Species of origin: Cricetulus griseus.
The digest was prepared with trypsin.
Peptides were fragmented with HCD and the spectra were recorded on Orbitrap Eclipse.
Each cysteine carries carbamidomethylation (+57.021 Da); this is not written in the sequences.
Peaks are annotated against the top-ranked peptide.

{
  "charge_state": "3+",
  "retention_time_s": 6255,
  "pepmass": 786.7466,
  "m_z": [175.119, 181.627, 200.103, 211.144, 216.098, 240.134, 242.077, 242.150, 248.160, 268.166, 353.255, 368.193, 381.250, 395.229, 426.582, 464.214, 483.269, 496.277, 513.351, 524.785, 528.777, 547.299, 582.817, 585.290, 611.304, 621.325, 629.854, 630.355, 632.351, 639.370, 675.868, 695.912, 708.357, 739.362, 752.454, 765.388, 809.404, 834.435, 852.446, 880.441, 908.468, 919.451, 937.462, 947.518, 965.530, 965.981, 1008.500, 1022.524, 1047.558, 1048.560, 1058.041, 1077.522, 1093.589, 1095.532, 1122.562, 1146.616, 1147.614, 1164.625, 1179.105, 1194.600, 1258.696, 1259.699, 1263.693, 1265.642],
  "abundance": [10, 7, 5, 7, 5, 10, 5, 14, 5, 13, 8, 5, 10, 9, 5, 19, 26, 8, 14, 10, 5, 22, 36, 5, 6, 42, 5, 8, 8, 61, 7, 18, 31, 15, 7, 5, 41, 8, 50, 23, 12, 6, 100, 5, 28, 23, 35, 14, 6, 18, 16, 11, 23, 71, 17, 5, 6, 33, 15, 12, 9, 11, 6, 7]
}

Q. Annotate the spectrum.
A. 248.160: y2, 395.229: y3, 621.325: y5, 708.357: y6, 809.404: y7, 880.441: y8, 937.462: y9, 1008.500: y10, 1095.532: y11, 1194.600: y12, 1265.642: y13, 268.166: b3, 381.250: b4, 496.277: b5, 611.304: b6, 739.362: b8, 852.446: b9, 965.530: b10, 1093.589: b11, 1164.625: b12, 1263.693: b13, 919.451: y9-H2O, 1077.522: y11-H2O, 834.435: b9-H2O, 947.518: b10-H2O, 1146.616: b12-H2O, 353.255: a4, 200.103: internal-QA, 211.144: internal-PL, 216.098: internal-SAG, 242.150: internal-LQ, 1147.614: b12-H2O 13C

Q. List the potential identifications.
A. GPLLDDGALLQAVSAGATSPEFTK (very high, 98%)